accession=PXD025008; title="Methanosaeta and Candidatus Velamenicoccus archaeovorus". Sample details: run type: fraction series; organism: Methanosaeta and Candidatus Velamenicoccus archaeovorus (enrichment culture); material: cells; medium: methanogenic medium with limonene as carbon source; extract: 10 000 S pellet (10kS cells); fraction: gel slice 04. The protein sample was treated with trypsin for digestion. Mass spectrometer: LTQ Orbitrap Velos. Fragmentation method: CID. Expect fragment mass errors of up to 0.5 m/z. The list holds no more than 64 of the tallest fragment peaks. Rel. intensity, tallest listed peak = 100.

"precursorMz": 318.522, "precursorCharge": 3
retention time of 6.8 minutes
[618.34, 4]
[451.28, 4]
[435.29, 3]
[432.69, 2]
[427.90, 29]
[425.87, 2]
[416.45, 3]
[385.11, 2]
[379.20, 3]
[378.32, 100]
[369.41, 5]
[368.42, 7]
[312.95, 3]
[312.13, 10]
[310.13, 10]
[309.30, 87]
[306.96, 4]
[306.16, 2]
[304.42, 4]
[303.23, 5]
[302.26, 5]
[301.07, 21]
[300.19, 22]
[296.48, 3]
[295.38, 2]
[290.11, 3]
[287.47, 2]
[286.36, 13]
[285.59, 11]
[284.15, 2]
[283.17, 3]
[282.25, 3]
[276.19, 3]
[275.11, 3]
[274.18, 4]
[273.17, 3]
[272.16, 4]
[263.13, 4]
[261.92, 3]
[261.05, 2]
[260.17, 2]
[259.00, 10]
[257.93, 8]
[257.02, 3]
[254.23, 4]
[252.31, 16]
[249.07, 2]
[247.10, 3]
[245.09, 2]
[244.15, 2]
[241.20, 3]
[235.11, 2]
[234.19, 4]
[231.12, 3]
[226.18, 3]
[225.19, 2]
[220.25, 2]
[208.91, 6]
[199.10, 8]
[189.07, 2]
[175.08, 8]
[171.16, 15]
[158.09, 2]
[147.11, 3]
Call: VVHDSIKR
Estimated confidence: 0.99
Also possible: none
Mods: none; Formula: C41H72N14O12; Monoisotopic mass: 952.5454 Da; Share of listed intensity explained: 55%; Cleavages seen: 6 of 7; Observed mass: 952.544 Da; Residues the ladder does not order: S5-I6
Ion assignments: {"a2": 171.16, "y1": 175.08, "b2": 199.10, "y4^2": 252.31, "y7^3": 285.59, "y2": 303.23, "y5^2": 309.30, "y6^2": 378.32, "y7^2": 427.90, "b4": 451.28, "y5": 618.34}